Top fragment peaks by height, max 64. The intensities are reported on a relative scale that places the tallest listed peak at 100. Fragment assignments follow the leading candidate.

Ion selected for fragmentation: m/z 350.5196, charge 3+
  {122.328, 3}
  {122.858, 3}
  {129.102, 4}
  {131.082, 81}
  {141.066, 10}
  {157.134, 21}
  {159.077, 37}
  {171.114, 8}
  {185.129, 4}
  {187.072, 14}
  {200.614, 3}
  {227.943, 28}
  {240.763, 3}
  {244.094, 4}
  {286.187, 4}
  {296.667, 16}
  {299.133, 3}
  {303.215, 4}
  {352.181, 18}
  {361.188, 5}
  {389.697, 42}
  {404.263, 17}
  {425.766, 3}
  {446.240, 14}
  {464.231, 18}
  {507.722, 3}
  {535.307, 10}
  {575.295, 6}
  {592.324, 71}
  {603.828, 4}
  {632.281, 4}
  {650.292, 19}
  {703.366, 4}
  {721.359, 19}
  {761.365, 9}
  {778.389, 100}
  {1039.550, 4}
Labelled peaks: y1-H2O (129.102) | a2 (131.082) | b2-H2O (141.066) | internal-AI-CO (157.134) | b2 (159.077) | internal-IG (171.114) | internal-AI (185.129) | internal-GE (187.072) | internal-GEG (244.094) | y2-NH3 (286.187) | y5 2+ (296.667) | y2 (303.215) | y6-H2O 2+ (352.181) | y6 2+ (361.188) | y7 2+ (389.697) | y3 (404.263) | y8 2+ (446.240) | y4 (535.307) | y5-NH3 (575.295) | y5 (592.324) | y6 (721.359) | y7-NH3 (761.365) | y7 (778.389)
Top candidate: SAIGEGMTRK
Assignment confidence: 0.99
Also possible: n/a
PTMs: none; Formula: C42H76N14O15S; Monoisotopic mass: 1048.5335 Da; Precursor mass error: +3.3 ppm; Order taken from the database: S1-A2, R9-K10

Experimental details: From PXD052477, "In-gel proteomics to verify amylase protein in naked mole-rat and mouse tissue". The study covers Mus musculus and Heterocephalus glaber. Sample conditions: extract: in-gel tryptic digest. Digested with trypsin. For these measurements the instrument was Orbitrap Exploris 480 and fragmentation was done by HCD.